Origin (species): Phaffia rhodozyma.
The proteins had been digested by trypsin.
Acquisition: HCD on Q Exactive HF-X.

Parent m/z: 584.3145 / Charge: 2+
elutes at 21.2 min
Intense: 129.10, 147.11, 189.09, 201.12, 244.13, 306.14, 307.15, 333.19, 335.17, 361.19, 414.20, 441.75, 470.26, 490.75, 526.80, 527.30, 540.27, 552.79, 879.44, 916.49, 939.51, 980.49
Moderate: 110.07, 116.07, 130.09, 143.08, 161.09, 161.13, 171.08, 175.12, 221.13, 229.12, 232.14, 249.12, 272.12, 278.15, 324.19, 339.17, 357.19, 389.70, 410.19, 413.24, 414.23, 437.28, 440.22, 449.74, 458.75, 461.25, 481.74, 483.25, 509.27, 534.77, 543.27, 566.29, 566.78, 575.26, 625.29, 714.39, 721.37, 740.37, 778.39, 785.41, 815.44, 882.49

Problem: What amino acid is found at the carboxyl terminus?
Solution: Arginine, R.

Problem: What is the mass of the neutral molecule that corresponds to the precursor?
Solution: The neutral mass is 1166.614 Da, from (m/z − 1.00728) × 2.

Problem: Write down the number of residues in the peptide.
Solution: It contains 10 residues.

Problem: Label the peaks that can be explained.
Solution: 175.12 (y(1)); 232.14 (y(2)); 333.19 (y(3)); 413.24 (y(6)^2); 882.49 (y(7)); 441.75 (y(7)^2); 939.51 (y(8)); 526.80 (y(9)^2); 229.12 (b(2)); 461.25 (y(8)-H2O^2); 201.12 (a(2)); 357.19 (int(GGK[+114.0429])); 110.07 (imm H); 527.30 (y(9)^2+i)

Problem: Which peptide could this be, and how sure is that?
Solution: DIGGK[+114.0429]LHTGR
Match probability: 99%